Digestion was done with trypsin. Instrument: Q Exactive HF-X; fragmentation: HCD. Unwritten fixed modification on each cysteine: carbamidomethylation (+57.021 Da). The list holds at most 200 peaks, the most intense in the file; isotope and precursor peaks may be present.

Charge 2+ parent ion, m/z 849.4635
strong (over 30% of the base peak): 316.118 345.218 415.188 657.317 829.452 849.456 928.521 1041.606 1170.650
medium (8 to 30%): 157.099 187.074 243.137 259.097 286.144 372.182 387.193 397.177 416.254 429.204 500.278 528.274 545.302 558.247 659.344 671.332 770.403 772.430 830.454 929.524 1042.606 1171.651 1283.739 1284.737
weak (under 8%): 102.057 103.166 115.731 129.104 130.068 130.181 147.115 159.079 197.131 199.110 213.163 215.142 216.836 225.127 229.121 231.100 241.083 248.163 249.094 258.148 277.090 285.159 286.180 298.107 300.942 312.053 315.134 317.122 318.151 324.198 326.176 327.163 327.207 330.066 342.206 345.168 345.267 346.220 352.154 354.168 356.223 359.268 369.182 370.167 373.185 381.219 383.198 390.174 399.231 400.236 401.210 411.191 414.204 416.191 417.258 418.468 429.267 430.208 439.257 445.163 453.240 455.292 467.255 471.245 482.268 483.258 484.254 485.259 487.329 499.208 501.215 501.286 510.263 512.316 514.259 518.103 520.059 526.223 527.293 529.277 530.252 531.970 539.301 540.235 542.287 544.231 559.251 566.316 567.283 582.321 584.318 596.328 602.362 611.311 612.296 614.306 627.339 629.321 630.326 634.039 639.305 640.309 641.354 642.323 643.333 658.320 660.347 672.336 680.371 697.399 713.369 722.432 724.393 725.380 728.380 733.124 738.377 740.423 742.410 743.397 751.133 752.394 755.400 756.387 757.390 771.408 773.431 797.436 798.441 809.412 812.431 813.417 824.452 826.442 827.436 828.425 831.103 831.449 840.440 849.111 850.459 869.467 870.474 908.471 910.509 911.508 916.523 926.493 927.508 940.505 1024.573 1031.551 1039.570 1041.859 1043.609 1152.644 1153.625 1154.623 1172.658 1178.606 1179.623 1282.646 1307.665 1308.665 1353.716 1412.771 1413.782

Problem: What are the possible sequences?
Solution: VGEEIEIVGINEAPTK [0.99]

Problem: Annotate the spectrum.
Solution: {"102.06": "imm E", "129.10": "a2", "147.12": "y1", "157.10": "b2", "159.08": "internal-GE-CO", "187.07": "internal-GE", "199.11": "internal-PT", "213.16": "internal-IV", "215.14": "internal-EI-CO", "225.13": "internal-EI-H2O", "231.10": "internal-EE-CO", "241.08": "internal-EE-H2O", "243.14": "internal-EI", "248.16": "y2", "258.15": "a3", "259.10": "internal-EE", "285.16": "internal-GIN", "286.14": "b3", "298.11": "internal-GEE-H2O", "315.13": "internal-NEA", "316.12": "internal-GEE", "317.12": "internal-GEE 13C", "324.20": "internal-EIV-H2O", "327.21": "y3-H2O", "342.21": "internal-EIV", "345.22": "y3", "346.22": "y3 13C", "354.17": "internal-EEI-H2O", "356.22": "internal-IEI", "372.18": "internal-EEI", "373.19": "internal-EEI 13C", "387.19": "a4", "397.18": "b4-H2O", "399.23": "y4-NH3", "400.24": "y4-NH3 13C", "414.20": "internal-GINE", "415.19": "b4", "416.19": "b4 13C", "416.25": "y4", "417.26": "y4 13C", "429.20": "internal-GEEI", "430.21": "internal-GEEI 13C", "455.29": "internal-IEIV", "500.28": "a5", "501.29": "a5 13C", "510.26": "b5-H2O", "527.29": "y5-H2O", "528.27": "b5", "529.28": "b5 13C", "545.30": "y5", "629.32": "a6", "630.33": "a6 13C", "639.31": "b6-H2O", "640.31": "b6-H2O 13C", "642.32": "y6-NH3", "657.32": "b6", "658.32": "b6 13C", "659.34": "y6", "660.35": "y6 13C", "742.41": "a7", "752.39": "b7-H2O", "755.40": "y7-NH3", "770.40": "b7", "771.41": "b7 13C", "772.43": "y7", "773.43": "y7 13C", "812.43": "y8-NH3", "829.45": "y8", "830.45": "y8 13C", "849.46": "prec++", "869.47": "b8", "870.47": "b8 13C", "910.51": "y9-H2O", "926.49": "b9", "928.52": "y9", "929.52": "y9 13C", "1024.57": "y10-NH3", "1041.61": "y10", "1042.61": "y10 13C", "1043.61": "y10 13C2", "1152.64": "y11-H2O", "1153.63": "b11", "1154.62": "b11 13C", "1170.65": "y11", "1171.65": "y11 13C", "1172.66": "y11 13C2", "1283.74": "y12", "1284.74": "y12 13C", "1353.72": "b13", "1412.77": "y13", "1413.78": "y13 13C"}

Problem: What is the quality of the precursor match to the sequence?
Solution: By calculation the m/z is 849.4514, which means an error of +14.2 ppm.

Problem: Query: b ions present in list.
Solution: b2, b3, b4, b5, b6, b7, b8, b9, b11 and b13.

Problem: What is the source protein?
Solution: Elongation factor Tu (tuf, A0AAW9K5J9, Carnobacterium maltaromaticum), residues 239 to 254.

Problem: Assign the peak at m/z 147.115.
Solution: Peak at m/z 147.115, assigned y1: the last residue (K), charge 1+.